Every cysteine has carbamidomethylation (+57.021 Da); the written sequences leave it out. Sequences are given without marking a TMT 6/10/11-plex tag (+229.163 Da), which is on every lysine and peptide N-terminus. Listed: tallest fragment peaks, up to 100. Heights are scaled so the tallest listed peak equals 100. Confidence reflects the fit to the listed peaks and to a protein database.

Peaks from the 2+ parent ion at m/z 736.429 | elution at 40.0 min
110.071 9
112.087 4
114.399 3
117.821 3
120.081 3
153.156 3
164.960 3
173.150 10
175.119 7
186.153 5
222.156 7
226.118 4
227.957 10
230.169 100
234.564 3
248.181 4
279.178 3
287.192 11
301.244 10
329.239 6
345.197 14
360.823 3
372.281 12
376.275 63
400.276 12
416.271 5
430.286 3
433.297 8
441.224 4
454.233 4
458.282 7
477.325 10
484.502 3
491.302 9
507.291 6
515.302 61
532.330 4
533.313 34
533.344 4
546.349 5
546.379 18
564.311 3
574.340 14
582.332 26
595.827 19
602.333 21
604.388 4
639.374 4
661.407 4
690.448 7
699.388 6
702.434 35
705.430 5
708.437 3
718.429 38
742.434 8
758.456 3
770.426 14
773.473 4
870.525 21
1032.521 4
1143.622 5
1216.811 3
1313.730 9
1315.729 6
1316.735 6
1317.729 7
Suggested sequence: VSGEPAPQTK (high)
Monoisotopic mass: 1470.8448 Da
Intensity explained: 42%
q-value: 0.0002
Protein match: Bent, isoform F (bt, D1YSG0)
Residues: 5003-5012
Assigned peaks: [(230.17, "cleaved tag"), (301.24, "a1"), (329.24, "b1"), (376.28, "y1"), (416.27, "b2"), (477.33, "y2"), (574.34, "a4"), (602.33, "b4"), (699.39, "b5"), (702.43, "y4"), (742.43, "a6"), (770.43, "b6"), (773.47, "y5"), (870.53, "y6"), (1143.62, "y9")]

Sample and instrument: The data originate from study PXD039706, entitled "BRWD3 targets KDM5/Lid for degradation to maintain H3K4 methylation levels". The sample was sourced from Drosophila melanogaster. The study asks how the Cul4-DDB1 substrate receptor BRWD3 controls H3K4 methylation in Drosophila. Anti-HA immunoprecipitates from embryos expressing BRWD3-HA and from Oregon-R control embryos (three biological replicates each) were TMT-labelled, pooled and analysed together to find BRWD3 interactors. Sample conditions: material: embryos; time: 18-24 h after egg laying; extract: anti-HA immunoprecipitation; mixed conditions: BRWD3-HA IP and Oregon-R control IP, 3 replicates each. The digesting enzyme was trypsin. Spectra from Orbitrap Fusion, fragmentation method HCD.